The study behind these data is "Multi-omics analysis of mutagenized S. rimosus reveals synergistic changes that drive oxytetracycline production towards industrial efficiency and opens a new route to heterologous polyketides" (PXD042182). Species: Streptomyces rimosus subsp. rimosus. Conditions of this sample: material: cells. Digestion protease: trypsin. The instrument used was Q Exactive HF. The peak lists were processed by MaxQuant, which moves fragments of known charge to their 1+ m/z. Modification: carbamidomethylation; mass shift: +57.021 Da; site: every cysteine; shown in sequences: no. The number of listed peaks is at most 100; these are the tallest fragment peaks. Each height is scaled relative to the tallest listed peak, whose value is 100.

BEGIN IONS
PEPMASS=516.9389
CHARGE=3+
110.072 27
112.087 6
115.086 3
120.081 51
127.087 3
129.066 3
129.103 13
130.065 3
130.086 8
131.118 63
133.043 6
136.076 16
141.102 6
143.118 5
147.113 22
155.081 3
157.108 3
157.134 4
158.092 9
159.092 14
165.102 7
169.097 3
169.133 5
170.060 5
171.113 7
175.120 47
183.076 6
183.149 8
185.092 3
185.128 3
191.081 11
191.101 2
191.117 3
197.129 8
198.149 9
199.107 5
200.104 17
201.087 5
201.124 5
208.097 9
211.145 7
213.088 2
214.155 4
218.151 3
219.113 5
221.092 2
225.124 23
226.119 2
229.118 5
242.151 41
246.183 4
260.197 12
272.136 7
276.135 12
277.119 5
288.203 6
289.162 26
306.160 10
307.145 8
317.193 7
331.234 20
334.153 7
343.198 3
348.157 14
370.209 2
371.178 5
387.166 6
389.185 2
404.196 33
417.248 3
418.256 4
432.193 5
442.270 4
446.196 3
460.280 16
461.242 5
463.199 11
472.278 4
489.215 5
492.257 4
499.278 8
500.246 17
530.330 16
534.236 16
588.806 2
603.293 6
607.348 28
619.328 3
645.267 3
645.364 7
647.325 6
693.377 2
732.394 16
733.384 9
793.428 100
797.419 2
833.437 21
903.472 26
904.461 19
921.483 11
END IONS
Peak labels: 120.081: imm. F | 175.120: y1 | 833.437: y7 | 904.461: b8 | 200.104: b2 | 732.394: y6 | 530.330: y4 | 158.092: y1-NH3 | 645.364: y5 | 183.076: b2-NH3 | 112.087: imm. R-NH3 | 603.293: b5 | 417.248: y3 | 157.108: y1-H2O
Best hit: AQFQQLTSDLLER - secure, 99%
Backbone bonds with an ion: 8 of 12
Source protein: Chaperone protein DnaK (dnaK1, A0ABY3Z805)
Position in protein: 273-285
Taxon: Streptomyces rimosus
Neutral mass: 1547.795 Da
Residues the ladder does not order: A1-Q2, F3-Q5, L11-E12